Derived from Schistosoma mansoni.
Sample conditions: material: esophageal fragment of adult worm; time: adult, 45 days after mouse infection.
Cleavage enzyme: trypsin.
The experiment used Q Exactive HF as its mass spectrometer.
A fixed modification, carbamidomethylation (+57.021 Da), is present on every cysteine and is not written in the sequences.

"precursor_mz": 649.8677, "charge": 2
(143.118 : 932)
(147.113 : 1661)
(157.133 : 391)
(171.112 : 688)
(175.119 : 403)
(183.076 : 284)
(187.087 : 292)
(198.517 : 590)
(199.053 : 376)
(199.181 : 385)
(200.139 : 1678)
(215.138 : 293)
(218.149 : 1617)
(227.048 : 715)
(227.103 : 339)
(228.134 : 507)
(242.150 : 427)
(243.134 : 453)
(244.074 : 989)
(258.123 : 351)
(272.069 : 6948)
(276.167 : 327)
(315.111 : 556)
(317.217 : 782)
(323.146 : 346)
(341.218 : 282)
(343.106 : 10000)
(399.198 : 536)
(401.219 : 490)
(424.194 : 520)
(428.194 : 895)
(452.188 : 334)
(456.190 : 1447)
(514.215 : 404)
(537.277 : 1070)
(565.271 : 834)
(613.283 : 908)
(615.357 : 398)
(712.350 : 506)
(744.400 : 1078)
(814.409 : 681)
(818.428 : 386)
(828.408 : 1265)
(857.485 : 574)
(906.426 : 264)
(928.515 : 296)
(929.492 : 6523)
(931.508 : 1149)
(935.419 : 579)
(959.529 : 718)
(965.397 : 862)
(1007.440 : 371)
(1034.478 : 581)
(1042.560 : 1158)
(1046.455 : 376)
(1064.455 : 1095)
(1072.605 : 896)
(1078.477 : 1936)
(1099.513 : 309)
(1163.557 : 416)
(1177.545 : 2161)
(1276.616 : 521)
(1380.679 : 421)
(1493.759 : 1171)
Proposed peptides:
1) NLIQENVLEVK (fairly confident)
Molecular formula: C57H99N15O19; Error: -2.6 ppm; Explained intensity: 7%; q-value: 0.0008; From protein: Putative 6-phosphofructo-2-kinase/fructose-2,6-bisphosph at ase (G4VSL5); Protein's organism: Schistosoma mansoni; Order taken from the database: N1-L2, Q4-N6, V7-V10
Fragment assignments:
(143.118 : 932) "unassigned"
(147.113 : 1661) "y1"
(157.133 : 391) "unassigned"
(171.112 : 688) "unassigned"
(175.119 : 403) "unassigned"
(183.076 : 284) "unassigned"
(187.087 : 292) "unassigned"
(198.517 : 590) "unassigned"
(199.053 : 376) "unassigned"
(199.181 : 385) "unassigned"
(200.139 : 1678) "a2"
(215.138 : 293) "unassigned"
(218.149 : 1617) "unassigned"
(227.048 : 715) "unassigned"
(227.103 : 339) "unassigned"
(228.134 : 507) "b2"
(242.150 : 427) "unassigned"
(243.134 : 453) "unassigned"
(244.074 : 989) "unassigned"
(258.123 : 351) "unassigned"
(272.069 : 6948) "unassigned"
(276.167 : 327) "unassigned"
(315.111 : 556) "unassigned"
(317.217 : 782) "unassigned"
(323.146 : 346) "unassigned"
(341.218 : 282) "b3"
(343.106 : 10000) "unassigned"
(399.198 : 536) "unassigned"
(401.219 : 490) "unassigned"
(424.194 : 520) "unassigned"
(428.194 : 895) "unassigned"
(452.188 : 334) "unassigned"
(456.190 : 1447) "unassigned"
(514.215 : 404) "unassigned"
(537.277 : 1070) "unassigned"
(565.271 : 834) "unassigned"
(613.283 : 908) "unassigned"
(615.357 : 398) "unassigned"
(712.350 : 506) "b6"
(744.400 : 1078) "unassigned"
(814.409 : 681) "unassigned"
(818.428 : 386) "unassigned"
(828.408 : 1265) "unassigned"
(857.485 : 574) "unassigned"
(906.426 : 264) "unassigned"
(928.515 : 296) "unassigned"
(929.492 : 6523) "unassigned"
(931.508 : 1149) "unassigned"
(935.419 : 579) "unassigned"
(959.529 : 718) "unassigned"
(965.397 : 862) "unassigned"
(1007.440 : 371) "unassigned"
(1034.478 : 581) "unassigned"
(1042.560 : 1158) "unassigned"
(1046.455 : 376) "unassigned"
(1064.455 : 1095) "unassigned"
(1072.605 : 896) "unassigned"
(1078.477 : 1936) "unassigned"
(1099.513 : 309) "unassigned"
(1163.557 : 416) "unassigned"
(1177.545 : 2161) "unassigned"
(1276.616 : 521) "unassigned"
(1380.679 : 421) "unassigned"
(1493.759 : 1171) "unassigned"